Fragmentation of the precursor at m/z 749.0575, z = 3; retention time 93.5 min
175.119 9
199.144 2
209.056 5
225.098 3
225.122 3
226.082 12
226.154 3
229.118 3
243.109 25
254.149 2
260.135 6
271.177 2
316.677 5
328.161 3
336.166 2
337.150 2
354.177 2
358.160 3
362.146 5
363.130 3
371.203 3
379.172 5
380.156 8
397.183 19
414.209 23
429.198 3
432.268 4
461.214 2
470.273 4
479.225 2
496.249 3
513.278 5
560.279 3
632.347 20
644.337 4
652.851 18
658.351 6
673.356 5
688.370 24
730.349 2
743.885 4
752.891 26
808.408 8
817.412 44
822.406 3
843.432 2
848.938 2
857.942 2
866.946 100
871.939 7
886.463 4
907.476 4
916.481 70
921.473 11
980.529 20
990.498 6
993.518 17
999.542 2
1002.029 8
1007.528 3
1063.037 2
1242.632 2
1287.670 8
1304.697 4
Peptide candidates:
* NQK[Carbamyl]VVEEAPSIFLDAETRR 90%
Mods: carbamylation on K3
Chemical formula: C96H157N29O33
Calculated mass: 2244.1499 Da
Error: +0.4 ppm
Intensity explained: 80%
Protein match: Propionyl-CoA carboxylase alpha chain, mitochondrial (PCCA, P05165)
Protein positions: 296-314
Precursor neutral mass: 2244.151 Da
Stretches of unproven order: N1-Q2, P9-I11, F12-D14, A15-E16, T17-R18
Fragment annotation: 866.946 (y15 2+), 916.481 (y16 2+), 817.412 (y14 2+), 752.891 (y13 2+), 243.109 (b2), 688.370 (y12 2+), 414.209 (b3), 632.347 (y5), 397.183 (b3-NH3), 652.851 (y11 2+), 993.518 (y17-NH3 2+), 226.082 (b2-NH3), 175.119 (y1), 1287.670 (y11-NH3), 808.408 (y14-H2O 2+), 1002.029 (y17 2+), 990.498 (y8-NH3), 316.677 (y5 2+), 513.278 (b4), 673.356 (internal-PSIFLD), 1304.697 (y11), 743.885 (y13-H2O 2+), 432.268 (y3), 907.476 (y16-H2O 2+), 644.337 (y11-NH3 2+), 496.249 (b4-NH3), 1007.528 (y8), 229.118 (internal-VE), 429.198 (internal-VEEA), 225.098 (b2-H2O), 358.160 (internal-VEE), 857.942 (y15-H2O 2+), 843.432 (y7-NH3), 271.177 (internal-K[Carbamyl]V), 199.144 (internal-VV), 730.349 (y6-NH3)

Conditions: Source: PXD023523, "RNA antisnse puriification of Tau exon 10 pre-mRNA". The sample was sourced from Homo sapiens. Recorded for this sample: strain: SH-SY5Y; material: cells; genotype: stably expressing Tau minigene; treatment: Tau minigene pre-mRNA probe pull-down; extract: RNA antisense purification after UV crosslinking. The proteins had been digested by trypsin. Spectra were acquired by HCD fragmentation; the instrument was Q Exactive HF.